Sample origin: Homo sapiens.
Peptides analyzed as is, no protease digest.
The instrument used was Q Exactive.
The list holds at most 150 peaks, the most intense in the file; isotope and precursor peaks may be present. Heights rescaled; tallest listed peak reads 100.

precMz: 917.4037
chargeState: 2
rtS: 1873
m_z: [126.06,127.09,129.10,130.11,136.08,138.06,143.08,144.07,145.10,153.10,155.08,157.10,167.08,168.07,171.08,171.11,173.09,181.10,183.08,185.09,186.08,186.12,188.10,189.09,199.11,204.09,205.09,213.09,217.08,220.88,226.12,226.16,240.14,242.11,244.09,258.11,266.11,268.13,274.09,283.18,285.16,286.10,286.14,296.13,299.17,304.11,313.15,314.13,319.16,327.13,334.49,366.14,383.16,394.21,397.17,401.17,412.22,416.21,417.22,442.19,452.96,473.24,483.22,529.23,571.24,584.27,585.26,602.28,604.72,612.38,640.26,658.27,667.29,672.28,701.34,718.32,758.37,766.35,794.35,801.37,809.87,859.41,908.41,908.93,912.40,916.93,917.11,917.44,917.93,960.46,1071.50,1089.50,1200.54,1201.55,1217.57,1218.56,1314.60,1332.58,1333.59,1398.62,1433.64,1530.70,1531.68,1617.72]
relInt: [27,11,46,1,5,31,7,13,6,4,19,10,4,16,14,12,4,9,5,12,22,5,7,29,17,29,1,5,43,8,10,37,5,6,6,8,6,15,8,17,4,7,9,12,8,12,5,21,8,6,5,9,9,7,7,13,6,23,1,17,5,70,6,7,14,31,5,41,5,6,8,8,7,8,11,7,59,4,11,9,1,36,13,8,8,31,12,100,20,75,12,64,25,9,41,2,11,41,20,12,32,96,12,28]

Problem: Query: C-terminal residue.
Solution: D = aspartate.

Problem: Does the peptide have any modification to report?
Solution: No, none to report.

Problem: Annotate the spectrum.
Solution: 319.16 is y3 +KGD, 416.21 is y4 +P, 473.24 is y5 +G, 602.28 is y6 +E, 701.34 is y7 +V, 758.37 is y8 +G, 859.41 is y9 +T, 960.46 is y10 +T, 1089.50 is y11 +E, 1217.57 is y12 +Q, 1332.58 is y13 +D, 1433.64 is y14 +T, 1530.70 is y15 +P, 1617.72 is y16 +S, 217.08 is b2 +SE, 304.11 is b3 +S, 401.17 is b4 +P, 584.27 is y6-H2O, 585.26 is y6-NH3, 1071.50 is y11-H2O, 1200.54 is y12-NH3, 1314.60 is y13-H2O, 286.10 is b3-H2O, 383.16 is b4-H2O, 189.09 is a2, 908.41 is prec-H2O²⁺, 127.09 is internal GP-CO, 129.10 is internal GV-CO, 155.08 is internal GP, 157.10 is internal GV, 167.08 is internal SP-H2O, 171.11 is internal PT-CO, 181.10 is internal PT-H2O, 185.09 is internal SP, 186.12 is internal KG, 199.11 is internal PT, 226.16 is internal PK, 244.09 is internal DQ, 258.11 is internal QE, 268.13 is internal SPT-H2O, 283.18 is internal GPK, 286.14 is internal SPT, 296.13 is internal ESP-H2O, 314.13 is internal ESP, 412.22 is internal EGPK, 442.19 is internal PTDQ, 571.24 is internal PTDQE, 672.28 is internal PTDQET, 130.11 is internal GV-CO isotope, 417.22 is y4 isotope, 1218.56 is y12 isotope

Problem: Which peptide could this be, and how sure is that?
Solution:
1. SESPTDQETTGVEGPKGD | confident, 99%

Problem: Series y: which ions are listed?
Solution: y3, y4, y5, y6, y7, y8, y9, y10, y11, y12, y13, y14, y15 and y16.

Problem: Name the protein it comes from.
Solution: Collagen alpha-1(I) chain (COL1A1, P02452), residues 99 to 116.

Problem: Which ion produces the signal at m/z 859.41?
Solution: The peak at m/z 859.41 belongs to y9, i.e. the last 9 residues (TGVEGPKGD), charge 1+.